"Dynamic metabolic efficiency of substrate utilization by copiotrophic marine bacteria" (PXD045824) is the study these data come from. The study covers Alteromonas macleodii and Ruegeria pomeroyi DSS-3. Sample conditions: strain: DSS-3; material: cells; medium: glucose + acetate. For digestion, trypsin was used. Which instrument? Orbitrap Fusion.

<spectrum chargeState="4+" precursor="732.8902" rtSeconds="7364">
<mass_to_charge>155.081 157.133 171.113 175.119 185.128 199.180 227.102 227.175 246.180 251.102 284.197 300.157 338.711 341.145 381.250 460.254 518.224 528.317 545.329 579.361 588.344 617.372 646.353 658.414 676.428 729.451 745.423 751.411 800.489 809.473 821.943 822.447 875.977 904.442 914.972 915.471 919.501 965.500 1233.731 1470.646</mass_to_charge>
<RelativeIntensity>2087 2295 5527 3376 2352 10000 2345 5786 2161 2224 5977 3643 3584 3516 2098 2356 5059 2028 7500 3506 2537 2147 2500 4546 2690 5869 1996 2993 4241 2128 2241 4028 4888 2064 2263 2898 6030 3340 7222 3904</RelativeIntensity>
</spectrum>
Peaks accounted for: 199.180 (a2), 227.175 (b2), 246.180 (y2), 300.157 (int DLA), 341.145 (int PEN), 381.250 (b4-H2O), 528.317 (b5-H2O), 545.329 (y5), 658.414 (y6), 729.451 (y7), 800.489 (y8), 821.943 (y15++), 822.447 (y15++ isotope), 914.972 (y17++), 915.471 (y17++ isotope), 965.500 (y18++)
Proposed sequence: IIATFPENLTADQRQSDDLAALGELVK, 0.90
Mods: none
Elemental formula: C128H210N34O44
Theoretical neutral mass: 2927.5240 Da
Mass error: +2.6 ppm
Bond coverage: 9 of 26
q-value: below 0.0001
Source protein: Isocitrate dehydrogenase [NADP] (icd, Q5LKR6)
Neutral mass: 2927.532 Da